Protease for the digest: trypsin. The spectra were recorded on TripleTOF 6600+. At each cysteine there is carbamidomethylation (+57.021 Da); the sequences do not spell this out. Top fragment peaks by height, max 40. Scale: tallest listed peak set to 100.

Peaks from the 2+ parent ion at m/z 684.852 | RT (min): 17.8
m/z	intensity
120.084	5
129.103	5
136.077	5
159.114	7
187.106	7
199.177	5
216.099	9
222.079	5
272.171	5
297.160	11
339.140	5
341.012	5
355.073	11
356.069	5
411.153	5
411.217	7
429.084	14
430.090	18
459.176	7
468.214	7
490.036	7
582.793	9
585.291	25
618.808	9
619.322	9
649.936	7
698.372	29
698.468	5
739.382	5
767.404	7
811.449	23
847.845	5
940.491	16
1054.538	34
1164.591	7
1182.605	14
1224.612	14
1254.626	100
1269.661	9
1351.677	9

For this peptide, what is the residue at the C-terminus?
It is lysine (K).

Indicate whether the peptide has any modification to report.
No modifications to list.

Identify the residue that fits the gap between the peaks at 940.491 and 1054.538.
The interval measures 114.047 and matches asparagine (N), residue mass 114.043.

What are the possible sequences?
VSQNELLSSYTK - confident

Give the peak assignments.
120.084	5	unassigned
129.103	5	y(1)-18
136.077	5	imm Y
159.114	7	a(2)
187.106	7	b(2)
199.177	5	unassigned
216.099	9	int. SQ
222.079	5	unassigned
272.171	5	unassigned
297.160	11	b(3)-18
339.140	5	unassigned
341.012	5	unassigned
355.073	11	unassigned
356.069	5	unassigned
411.153	5	unassigned
411.217	7	y(3)
429.084	14	unassigned
430.090	18	unassigned
459.176	7	unassigned
468.214	7	unassigned
490.036	7	unassigned
582.793	9	y(10)-18^2
585.291	25	y(5)
618.808	9	unassigned
619.322	9	unassigned
649.936	7	unassigned
698.372	29	y(6)
698.468	5	unassigned
739.382	5	unassigned
767.404	7	b(7)-17
811.449	23	y(7)
847.845	5	unassigned
940.491	16	y(8)
1054.538	34	y(9)
1164.591	7	y(10)-18
1182.605	14	y(10)
1224.612	14	unassigned
1254.626	100	unassigned
1269.661	9	unassigned
1351.677	9	unassigned